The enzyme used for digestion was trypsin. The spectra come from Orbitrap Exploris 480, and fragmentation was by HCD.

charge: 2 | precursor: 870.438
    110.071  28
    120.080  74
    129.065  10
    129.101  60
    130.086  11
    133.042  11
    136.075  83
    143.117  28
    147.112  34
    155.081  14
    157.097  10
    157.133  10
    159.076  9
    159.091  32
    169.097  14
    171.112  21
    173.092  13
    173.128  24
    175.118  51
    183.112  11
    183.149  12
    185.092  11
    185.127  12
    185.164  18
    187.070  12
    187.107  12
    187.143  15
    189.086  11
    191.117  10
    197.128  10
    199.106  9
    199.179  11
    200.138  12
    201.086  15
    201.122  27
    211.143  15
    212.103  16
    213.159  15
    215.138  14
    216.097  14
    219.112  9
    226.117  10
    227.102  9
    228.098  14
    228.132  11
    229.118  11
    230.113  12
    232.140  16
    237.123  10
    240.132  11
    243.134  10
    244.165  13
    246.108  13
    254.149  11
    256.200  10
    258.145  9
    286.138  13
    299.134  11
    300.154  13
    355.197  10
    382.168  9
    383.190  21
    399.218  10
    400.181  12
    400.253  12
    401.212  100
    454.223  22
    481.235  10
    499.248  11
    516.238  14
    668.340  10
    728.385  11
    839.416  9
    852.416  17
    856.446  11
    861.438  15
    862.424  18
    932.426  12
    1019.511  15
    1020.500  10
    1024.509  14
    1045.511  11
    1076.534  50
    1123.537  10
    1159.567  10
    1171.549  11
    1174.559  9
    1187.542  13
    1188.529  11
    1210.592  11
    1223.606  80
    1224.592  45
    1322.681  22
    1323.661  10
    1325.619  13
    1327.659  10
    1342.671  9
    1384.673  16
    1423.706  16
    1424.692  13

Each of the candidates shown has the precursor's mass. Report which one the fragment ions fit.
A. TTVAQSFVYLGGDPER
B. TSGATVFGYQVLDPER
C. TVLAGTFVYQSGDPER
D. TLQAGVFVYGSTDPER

B = TSGATVFGYQVLDPER.

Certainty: 99%
Fragment annotation: 120.080 [imm(F)], 136.075 [imm(Y)], 175.118 [y1], 189.086 [b2], 212.103 [int GAT-18], 216.097 [int SGA], 228.098 [b3-18], 230.113 [int GAT], 246.108 [b3], 299.134 [b4-18], 400.181 [b5-18], 401.212 [y3], 499.248 [b6-18], 516.238 [y4], 728.385 [y6], 839.416 [y7-17], 856.446 [y7], 1019.511 [y8], 1076.534 [y9], 1223.606 [y10], 1322.681 [y11], 1423.706 [y12]